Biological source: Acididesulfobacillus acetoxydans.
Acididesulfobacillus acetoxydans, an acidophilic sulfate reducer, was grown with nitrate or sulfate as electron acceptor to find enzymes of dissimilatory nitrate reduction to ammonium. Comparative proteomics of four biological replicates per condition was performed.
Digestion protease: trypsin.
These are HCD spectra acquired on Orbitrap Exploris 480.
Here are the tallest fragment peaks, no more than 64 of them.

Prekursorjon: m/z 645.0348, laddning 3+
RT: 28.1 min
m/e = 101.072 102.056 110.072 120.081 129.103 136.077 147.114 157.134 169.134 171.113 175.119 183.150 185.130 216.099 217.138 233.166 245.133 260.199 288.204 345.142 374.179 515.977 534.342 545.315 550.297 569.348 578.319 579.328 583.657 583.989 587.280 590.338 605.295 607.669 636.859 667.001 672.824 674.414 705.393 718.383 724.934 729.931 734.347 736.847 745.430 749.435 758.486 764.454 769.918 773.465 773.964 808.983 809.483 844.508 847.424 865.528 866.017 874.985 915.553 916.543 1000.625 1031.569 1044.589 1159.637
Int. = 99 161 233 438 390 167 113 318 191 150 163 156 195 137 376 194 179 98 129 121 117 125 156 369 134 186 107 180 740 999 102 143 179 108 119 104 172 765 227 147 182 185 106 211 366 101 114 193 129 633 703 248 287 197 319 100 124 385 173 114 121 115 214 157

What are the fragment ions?
175.119,y1
288.204,y2
534.342,y4
1031.569,y9
1159.637,y10
636.859,y11++
705.393,y12++
769.918,y13++
874.985,y15++
583.657,y15+++
185.130,b2
157.134,a2
101.072,imm Q
102.056,imm E
110.072,imm H
120.081,imm F
583.989,y15+++ M+1

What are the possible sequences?
LAPLEHIQSTATHFVLR (confident)
Probable second peptide in the scan: IMEAVSIPVMAK (2+), giving y1 147.114, b2 245.133, b3 374.179, y5 545.315, y7 745.430, y8 844.508, y10 1044.589